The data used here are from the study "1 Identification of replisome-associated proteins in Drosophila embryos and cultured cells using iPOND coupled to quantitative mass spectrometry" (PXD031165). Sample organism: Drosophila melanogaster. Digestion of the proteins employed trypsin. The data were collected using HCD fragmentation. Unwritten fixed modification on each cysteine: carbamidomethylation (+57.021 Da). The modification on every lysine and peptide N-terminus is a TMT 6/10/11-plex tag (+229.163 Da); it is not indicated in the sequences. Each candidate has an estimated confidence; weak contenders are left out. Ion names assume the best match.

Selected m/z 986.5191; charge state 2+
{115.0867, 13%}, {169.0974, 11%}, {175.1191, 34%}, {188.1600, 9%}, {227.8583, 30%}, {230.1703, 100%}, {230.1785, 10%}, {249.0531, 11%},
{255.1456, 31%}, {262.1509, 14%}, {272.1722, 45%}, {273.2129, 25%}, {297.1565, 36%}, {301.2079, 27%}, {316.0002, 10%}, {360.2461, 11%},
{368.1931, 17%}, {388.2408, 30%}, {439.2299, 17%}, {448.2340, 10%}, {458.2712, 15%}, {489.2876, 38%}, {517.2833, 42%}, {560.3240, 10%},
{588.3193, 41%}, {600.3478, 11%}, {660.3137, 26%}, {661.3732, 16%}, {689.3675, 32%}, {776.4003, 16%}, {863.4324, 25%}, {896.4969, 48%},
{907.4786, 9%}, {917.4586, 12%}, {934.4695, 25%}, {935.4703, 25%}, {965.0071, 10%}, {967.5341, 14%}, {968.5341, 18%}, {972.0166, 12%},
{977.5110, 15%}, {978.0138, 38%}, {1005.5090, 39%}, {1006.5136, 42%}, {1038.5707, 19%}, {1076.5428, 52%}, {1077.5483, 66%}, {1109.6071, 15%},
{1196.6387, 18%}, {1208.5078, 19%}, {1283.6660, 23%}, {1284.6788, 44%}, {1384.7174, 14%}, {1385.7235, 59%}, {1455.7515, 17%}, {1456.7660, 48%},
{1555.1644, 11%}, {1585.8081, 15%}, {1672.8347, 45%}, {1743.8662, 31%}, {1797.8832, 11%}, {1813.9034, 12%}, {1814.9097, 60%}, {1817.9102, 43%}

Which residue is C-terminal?
That is arginine (R).

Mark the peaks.
y1+ +R: 175.1191
y2+ +P: 272.1722
y4+ +SV: 458.2712
y6+ +AA: 600.3478
y9+ +PAQ: 896.4969
y10+ +A: 967.5341
y11+ +A: 1038.5707
y12+ +A: 1109.6071
y13+ +S: 1196.6387
y14+ +S: 1283.6660
y15+ +T: 1384.7174
y16+ +A: 1455.7515
b1+ +A: 301.2079
b2+ +S: 388.2408
b3+ +E: 517.2833
b4+ +A: 588.3193
b5+ +T: 689.3675
b6+ +S: 776.4003
b7+ +S: 863.4324
b8+ +A: 934.4695
b9+ +A: 1005.5090
b10+ +A: 1076.5428
y2-NH3+: 255.1456
a1+: 273.2129
a2+: 360.2461
a3+: 489.2876
a4+: 560.3240
a5+: 661.3732
prec-H2O++: 977.5110
prec-NH3++: 978.0138
int. AP: 169.0974
int. PAQ: 297.1565
int. APAQ: 368.1931
int. PAQAA: 439.2299
cleaved tag: 230.1703
b8+ M+1: 935.4703
b9+ M+1: 1006.5136
b10+ M+1: 1077.5483

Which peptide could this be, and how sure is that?
ASEATSSAAAPAQAASVPR
Confidence: 99%

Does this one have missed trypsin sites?
No.

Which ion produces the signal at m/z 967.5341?
mz=967.5341; ion=y10+; description=the last 10 residues (APAQAASVPR), charge 1+

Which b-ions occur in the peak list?
b1, b2, b3, b4, b5, b6, b7, b8, b9 and b10.